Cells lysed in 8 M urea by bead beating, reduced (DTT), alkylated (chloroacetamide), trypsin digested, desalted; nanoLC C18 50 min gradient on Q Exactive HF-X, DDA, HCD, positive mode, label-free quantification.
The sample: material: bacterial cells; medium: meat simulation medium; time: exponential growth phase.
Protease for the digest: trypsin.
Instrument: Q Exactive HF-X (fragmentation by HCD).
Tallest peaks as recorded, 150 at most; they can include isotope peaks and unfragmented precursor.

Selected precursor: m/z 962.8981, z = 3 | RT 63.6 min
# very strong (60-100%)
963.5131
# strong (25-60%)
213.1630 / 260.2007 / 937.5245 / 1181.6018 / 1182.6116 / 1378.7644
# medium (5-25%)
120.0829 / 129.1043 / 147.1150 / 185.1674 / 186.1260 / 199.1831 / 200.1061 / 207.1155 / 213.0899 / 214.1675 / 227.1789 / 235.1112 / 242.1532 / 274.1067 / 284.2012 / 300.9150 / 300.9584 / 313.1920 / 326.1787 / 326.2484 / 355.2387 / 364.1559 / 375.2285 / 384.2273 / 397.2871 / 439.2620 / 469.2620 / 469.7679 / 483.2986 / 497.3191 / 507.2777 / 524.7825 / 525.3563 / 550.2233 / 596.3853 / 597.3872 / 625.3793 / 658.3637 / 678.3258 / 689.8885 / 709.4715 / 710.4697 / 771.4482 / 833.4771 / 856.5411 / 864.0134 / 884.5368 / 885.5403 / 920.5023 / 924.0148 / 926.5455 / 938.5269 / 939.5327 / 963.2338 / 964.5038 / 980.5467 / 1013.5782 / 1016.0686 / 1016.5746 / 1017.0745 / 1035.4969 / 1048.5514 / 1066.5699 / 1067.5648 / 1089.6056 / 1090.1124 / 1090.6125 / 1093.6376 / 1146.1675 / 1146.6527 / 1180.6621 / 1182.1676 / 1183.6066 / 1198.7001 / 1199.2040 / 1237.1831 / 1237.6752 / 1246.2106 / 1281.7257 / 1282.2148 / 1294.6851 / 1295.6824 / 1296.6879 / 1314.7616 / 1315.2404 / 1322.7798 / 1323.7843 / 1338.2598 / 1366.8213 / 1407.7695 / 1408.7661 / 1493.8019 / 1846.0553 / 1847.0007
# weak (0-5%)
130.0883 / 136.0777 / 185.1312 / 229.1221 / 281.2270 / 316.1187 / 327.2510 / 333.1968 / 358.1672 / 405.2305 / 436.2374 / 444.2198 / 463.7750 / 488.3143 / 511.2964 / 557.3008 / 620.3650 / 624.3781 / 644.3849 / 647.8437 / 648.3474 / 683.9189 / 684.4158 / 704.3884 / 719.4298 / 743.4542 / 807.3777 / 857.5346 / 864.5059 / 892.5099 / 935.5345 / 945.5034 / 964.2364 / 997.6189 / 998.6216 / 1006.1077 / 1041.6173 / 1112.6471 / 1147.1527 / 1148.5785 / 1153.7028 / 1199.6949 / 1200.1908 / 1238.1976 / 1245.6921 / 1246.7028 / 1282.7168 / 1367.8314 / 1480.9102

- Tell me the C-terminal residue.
  Lysine [K].

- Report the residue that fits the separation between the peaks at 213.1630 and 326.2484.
  Taking the difference yields 113.0854, in agreement with leucine or isoleucine (L/I), residue mass 113.0841.

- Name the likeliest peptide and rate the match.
    VLLAQALFGKPDILLLDEPTNHLDLK - 0.99

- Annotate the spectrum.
  120.0829 imm F
129.1043 y1-H2O
130.0883 y1-NH3
147.1150 y1
185.1312 LA internal
185.1674 a2
186.1260 GK internal
199.1831 LL-CO internal
200.1061 AQ internal
213.0899 PD internal
213.1630 b2
214.1675 b2 isotope
227.1789 LL internal
229.1221 DI internal
260.2007 y2
313.1920 y5++
326.1787 PDI internal
326.2484 b3
327.2510 b3 isotope
333.1968 FGK internal
358.1672 LDE internal
375.2285 y3
384.2273 LAQA internal
397.2871 b4
439.2620 PDIL internal
469.2620 y8++
469.7679 y8++ isotope
488.3143 y4
524.7825 y9-H2O++
596.3853 b6
597.3872 b6 isotope
625.3793 y5
647.8437 y11++
648.3474 y11++ isotope
678.3258 PTNHLD internal
683.9189 b13++
684.4158 b13++ isotope
704.3884 y12++
709.4715 b7
710.4697 b7 isotope
856.5411 b8
920.5023 y8-NH3
937.5245 y8
938.5269 y8 isotope
939.5327 y8 2nd isotope
1016.0686 y18++
1016.5746 y18++ isotope
1017.0745 y18++ 2nd isotope
1048.5514 y9-H2O
1066.5699 y9
1067.5648 y9 isotope
1089.6056 y19++
1090.1124 y19++ isotope
1090.6125 y19++ 2nd isotope
1181.6018 y10
1182.6116 y10 isotope
1183.6066 y10 2nd isotope
1237.1831 y22-NH3++
1237.6752 y22-NH3++ isotope
1245.6921 y22++
1294.6851 y11
1295.6824 y11 isotope
1296.6879 y11 2nd isotope
1366.8213 b13
1367.8314 b13 isotope
1407.7695 y12
1408.7661 y12 isotope